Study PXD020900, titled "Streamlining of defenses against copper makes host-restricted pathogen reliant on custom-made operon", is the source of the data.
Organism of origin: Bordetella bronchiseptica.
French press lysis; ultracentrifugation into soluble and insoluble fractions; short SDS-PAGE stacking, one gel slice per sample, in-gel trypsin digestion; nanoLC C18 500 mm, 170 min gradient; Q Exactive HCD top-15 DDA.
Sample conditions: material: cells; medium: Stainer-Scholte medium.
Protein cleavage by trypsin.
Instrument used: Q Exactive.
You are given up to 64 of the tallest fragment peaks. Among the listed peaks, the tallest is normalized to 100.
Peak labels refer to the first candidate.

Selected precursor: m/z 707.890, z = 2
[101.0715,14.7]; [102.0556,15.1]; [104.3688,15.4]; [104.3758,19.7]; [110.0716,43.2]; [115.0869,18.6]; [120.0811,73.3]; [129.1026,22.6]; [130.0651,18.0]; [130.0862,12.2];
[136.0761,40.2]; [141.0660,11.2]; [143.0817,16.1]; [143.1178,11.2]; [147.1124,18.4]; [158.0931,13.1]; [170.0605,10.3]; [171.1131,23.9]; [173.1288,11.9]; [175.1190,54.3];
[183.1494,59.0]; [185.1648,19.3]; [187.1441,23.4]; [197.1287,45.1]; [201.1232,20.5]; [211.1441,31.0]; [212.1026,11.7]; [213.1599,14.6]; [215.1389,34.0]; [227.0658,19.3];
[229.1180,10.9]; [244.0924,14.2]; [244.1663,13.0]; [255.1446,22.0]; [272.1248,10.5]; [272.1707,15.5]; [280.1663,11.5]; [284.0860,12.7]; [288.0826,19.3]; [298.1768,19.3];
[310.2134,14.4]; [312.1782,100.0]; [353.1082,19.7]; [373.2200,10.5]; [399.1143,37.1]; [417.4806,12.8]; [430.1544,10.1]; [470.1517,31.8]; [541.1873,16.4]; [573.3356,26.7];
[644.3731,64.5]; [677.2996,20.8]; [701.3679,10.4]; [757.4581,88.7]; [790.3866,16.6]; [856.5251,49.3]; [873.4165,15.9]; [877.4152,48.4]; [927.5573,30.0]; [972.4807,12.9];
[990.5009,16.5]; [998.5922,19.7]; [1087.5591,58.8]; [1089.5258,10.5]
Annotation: y1 +R at 175.1190, y2 +H at 312.1782, y5 +SYD at 677.2996, y6 +L at 790.3866, y7 +S at 877.4152, y8 +L at 990.5009, y9 +P at 1087.5591, b2 +LT at 215.1389, y1-NH3 at 158.0931, b2-H2O at 197.1287, b3-H2O at 310.2134, a2 at 187.1441, PLS-H2O internal at 280.1663, PLS internal at 298.1768, immonium H at 110.0716, immonium Y at 136.0761
Peptide call: LTLPLSLSYDHR
Confidence: 99%
Explained intensity: 34%
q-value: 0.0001
Order not shown by the fragments: L1-T2, S8-D10
Looks chimeric with: EDGDAAVIASLTPR (2+), giving y2 at 272.1707, y3 at 373.2200, y5 at 573.3356, y6 at 644.3731, y7 at 757.4581, y8 at 856.5251, y9 at 927.5573